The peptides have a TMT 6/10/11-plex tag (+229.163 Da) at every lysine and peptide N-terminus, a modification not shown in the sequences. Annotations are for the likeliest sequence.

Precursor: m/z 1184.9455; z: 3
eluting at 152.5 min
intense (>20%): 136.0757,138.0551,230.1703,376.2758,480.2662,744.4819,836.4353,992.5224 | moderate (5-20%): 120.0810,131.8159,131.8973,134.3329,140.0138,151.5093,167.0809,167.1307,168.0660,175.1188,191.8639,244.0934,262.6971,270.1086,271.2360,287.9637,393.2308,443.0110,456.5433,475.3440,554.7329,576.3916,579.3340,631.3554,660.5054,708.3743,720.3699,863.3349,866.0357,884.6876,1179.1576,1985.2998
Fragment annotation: 230.1703 whole tag, 376.2758 y1, 836.4353 b5, 744.4819 y5, 992.5224 b7, 136.0757 immonium Y, 480.2662 b2, 708.3743 b4, 579.3340 b3, 576.3916 y3, 120.0810 immonium F, 393.2308 b1, 475.3440 y2, 244.0934 internal GGE
Top hit: YSVEQVGVTVEFYGGELNGVSYSDPATVK
Confidence: good
PTMs: only the fixed ones
Elemental formula: C155[13C]8H248N34[15N]2O52
Calculated monoisotopic mass: 3551.8077 Da
Precursor error: +1.9 ppm
Explained intensity: 62%
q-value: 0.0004
Source protein: Photosystem II CP47 reaction center protein (psbB, P56777)
Protein's organism: Arabidopsis thaliana
Measured neutral mass: 3551.815 Da

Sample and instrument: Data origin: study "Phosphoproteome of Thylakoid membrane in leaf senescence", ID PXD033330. Source species: Arabidopsis thaliana. Sample conditions: material: leaf thylakoid membrane; extract: phosphopeptides (Fe3+-NTA IMAC enrichment); fraction: 03. The peptides result from digestion with trypsin. Analysis was carried out on Q Exactive.